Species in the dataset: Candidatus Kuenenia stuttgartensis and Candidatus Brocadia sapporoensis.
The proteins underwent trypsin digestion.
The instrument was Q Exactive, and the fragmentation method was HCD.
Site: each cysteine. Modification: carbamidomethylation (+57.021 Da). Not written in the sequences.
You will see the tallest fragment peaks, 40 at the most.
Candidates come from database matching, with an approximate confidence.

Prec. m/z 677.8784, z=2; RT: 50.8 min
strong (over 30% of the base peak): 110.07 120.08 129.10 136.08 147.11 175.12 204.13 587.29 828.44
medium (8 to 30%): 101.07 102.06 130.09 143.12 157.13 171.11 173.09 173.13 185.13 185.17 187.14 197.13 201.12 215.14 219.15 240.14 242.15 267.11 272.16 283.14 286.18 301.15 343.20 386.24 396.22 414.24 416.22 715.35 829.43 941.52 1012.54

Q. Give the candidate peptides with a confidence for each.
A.
#1 AGITAIIQPGGSNR 99%

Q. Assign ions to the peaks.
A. y1 +R 175.12; y6 587.29; y7 +Q 715.35; y8 +I 828.44; y9 +I 941.52; b3 +AGI 242.15; b4 +T 343.20; b5 +A 414.24; b5-H2O 396.22; a2 101.07; a5 386.24; int. GIT 272.16; int. QPG 283.14; int. ITA 286.18

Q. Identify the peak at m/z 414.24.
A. The ion b5 gives the peak at m/z 414.24; it corresponds to the first 5 residues (AGITA), charge 1+.

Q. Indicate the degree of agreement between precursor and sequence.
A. The calculated value is m/z 677.8755, and the resulting error is +4.3 ppm.